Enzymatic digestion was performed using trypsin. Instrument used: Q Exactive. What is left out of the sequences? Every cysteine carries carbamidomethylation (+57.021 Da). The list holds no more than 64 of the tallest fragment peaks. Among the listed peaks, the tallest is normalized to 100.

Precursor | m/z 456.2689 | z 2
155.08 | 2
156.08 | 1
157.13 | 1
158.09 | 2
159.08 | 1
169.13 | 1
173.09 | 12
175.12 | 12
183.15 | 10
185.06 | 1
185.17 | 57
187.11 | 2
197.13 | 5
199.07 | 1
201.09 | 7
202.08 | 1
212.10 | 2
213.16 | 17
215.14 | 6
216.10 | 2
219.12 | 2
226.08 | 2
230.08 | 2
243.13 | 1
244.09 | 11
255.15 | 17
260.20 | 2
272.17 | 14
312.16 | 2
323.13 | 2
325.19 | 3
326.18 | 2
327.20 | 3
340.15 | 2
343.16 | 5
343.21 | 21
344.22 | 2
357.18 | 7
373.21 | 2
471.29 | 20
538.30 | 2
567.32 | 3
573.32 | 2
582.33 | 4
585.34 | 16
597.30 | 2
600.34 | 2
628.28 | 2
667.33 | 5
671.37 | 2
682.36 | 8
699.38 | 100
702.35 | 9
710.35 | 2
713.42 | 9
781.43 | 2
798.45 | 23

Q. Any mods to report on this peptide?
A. Nope.

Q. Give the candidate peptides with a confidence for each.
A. IVNELAPR
Confidence: 0.98

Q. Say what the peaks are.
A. 699.38 is y6, 185.17 is a2, 798.45 is y7, 343.21 is y3, 255.15 is y2-NH3, 213.16 is b2, 585.34 is y5, 272.17 is y2, 175.12 is y1, 244.09 is internal-NE, 682.36 is y6-NH3, 357.18 is internal-NEL, 215.14 is internal-EL-CO, 343.16 is internal-VNE, 327.20 is b3, 567.32 is y5-H2O, 216.10 is internal-NE-CO, 781.43 is y7-NH3, 326.18 is y3-NH3, 226.08 is internal-NE-H2O, 158.09 is y1-NH3, 243.13 is internal-EL

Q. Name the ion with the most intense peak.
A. m/z 699.38, ion y6, the last 6 residues (NELAPR), charge 1+.

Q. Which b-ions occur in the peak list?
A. b2 and b3.